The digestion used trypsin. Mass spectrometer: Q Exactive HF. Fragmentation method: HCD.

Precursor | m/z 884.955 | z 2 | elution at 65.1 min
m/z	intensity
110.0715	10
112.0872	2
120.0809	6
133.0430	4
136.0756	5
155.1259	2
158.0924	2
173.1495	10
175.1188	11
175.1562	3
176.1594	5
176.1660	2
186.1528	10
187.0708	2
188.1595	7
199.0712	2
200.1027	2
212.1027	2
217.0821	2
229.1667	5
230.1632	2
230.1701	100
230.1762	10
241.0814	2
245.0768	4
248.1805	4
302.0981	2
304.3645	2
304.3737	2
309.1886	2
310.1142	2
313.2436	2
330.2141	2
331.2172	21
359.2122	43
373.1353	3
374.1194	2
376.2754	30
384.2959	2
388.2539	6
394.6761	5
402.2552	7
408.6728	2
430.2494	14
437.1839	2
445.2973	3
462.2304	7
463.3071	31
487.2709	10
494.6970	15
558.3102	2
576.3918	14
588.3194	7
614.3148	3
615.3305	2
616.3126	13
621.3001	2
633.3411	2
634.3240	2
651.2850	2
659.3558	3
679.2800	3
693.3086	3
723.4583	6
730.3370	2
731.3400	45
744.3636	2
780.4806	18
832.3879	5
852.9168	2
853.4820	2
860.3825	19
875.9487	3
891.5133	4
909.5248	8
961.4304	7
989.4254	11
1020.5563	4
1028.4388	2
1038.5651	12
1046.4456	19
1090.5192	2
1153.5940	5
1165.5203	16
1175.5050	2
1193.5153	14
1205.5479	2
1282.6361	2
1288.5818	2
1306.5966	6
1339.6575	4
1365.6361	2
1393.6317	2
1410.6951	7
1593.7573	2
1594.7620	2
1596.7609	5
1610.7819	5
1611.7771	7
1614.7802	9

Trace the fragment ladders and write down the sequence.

For precursor m/z 884.955 and charge 2+: neutral mass 1767.895 Da.

The y ions, taken from the C-terminus, build up from water plus a proton (19.018):
y1 376.2754: +357.2576 = K(+229.16)
y2 463.3071: +87.0317 = S
y3 576.3918: +113.0847 = L/I
y4 723.4583: +147.0665 = F
y5 780.4806: +57.0223 = G
y6 909.5248: +129.0442 = E
y7 1038.5651: +129.0403 = E
y8 1153.5940: +115.0289 = D
y9 1282.6361: +129.0421 = E
y10 1339.6575: +57.0214 = G
y11 1410.6951: +71.0376 = A
Last y -> MH+ (whole peptide): 358.21 = E with the terminal +229.16

b series, N-terminal end first, starting from the mass of a proton (1.007):
b1 359.2122: +358.2049 = E with the terminal +229.16
b2 430.2494: +71.0372 = A
b3 487.2709: +57.0215 = G
b4 616.3126: +129.0417 = E
b5 731.3400: +115.0274 = D
b6 860.3825: +129.0425 = E
b7 989.4254: +129.0429 = E
b8 1046.4456: +57.0202 = G
b9 1193.5153: +147.0697 = F
b10 1306.5966: +113.0813 = L/I
b11 1393.6317: +87.0351 = S
Difference between MH+ less water and the last b ion: 357.26 = K(+229.16)

The matched sequence, (+229.16)-EAGEDEEGFLSK(+229.16), has a theoretical mass of 1767.893 Da. These steps cannot tell L from I.

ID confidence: confident
Labelled peaks: 120.0809 = Imm-F; 187.0708 = internal GE; 217.0821 = internal ED-28; 230.1701 = intact tag; 245.0768 = internal ED; 302.0981 = internal GED; 331.2172 = a1; 359.2122 = b1; 373.1353 = internal AGED; 374.1194 = internal EDE; 376.2754 = y1; 402.2552 = a2; 430.2494 = b2; 445.2973 = y2-18; 463.3071 = y2; 487.2709 = b3; 576.3918 = y3; 588.3194 = a4; 616.3126 = b4; 723.4583 = y4; 731.3400 = b5; 780.4806 = y5; 832.3879 = a6; 860.3825 = b6; 875.9487 = p-18^2+; 891.5133 = y6-18; 909.5248 = y6; 961.4304 = a7; 989.4254 = b7; 1020.5563 = y7-18; 1028.4388 = b8-18; 1038.5651 = y7; 1046.4456 = b8; 1153.5940 = y8; 1165.5203 = a9; 1175.5050 = b9-18; 1193.5153 = b9; 1282.6361 = y9; 1288.5818 = b10-18; 1306.5966 = b10; 1339.6575 = y10; 1365.6361 = a11; 1393.6317 = b11; 1410.6951 = y11